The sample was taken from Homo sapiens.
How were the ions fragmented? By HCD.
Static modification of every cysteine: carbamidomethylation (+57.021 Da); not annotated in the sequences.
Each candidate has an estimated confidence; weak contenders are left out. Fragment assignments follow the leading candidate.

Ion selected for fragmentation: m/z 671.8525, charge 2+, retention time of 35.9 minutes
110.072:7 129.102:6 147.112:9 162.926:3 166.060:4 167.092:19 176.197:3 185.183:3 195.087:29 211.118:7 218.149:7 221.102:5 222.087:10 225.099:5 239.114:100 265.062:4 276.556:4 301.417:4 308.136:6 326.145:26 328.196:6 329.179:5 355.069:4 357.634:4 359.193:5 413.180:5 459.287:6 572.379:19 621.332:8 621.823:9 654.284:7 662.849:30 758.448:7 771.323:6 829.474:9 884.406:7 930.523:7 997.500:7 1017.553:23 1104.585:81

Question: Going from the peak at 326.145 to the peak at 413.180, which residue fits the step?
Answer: It works out to 87.035, which fits serine (S) (residue mass 87.032).

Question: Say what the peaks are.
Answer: 147.112 (y(1) +K), 218.149 (y(2) +A), 459.287 (y(4) +LQ), 572.379 (y(5) +L), 758.448 (y(7) +AD), 829.474 (y(8) +A), 930.523 (y(9) +T), 1017.553 (y(10) +S), 1104.585 (y(11) +S), 621.332 (y(12)(2+) +H), 239.114 (b(2) +TH), 326.145 (b(3) +S), 413.180 (b(4) +S), 771.323 (b(8)), 884.406 (b(9) +L), 997.500 (b(10) +L), 129.102 (y(1)-H2O), 328.196 (y(3)-H2O), 329.179 (y(3)-NH3), 221.102 (b(2)-H2O), 308.136 (b(3)-H2O), 211.118 (a(2)), 662.849 (prec-H2O(2+)), 225.099 (int HS), 110.072 (Imm-H)

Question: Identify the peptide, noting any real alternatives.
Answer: THSSTAADLLQAK (confidence 0.99)

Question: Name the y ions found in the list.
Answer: y1, y2, y4, y5, y7, y8, y9, y10, y11 and y12.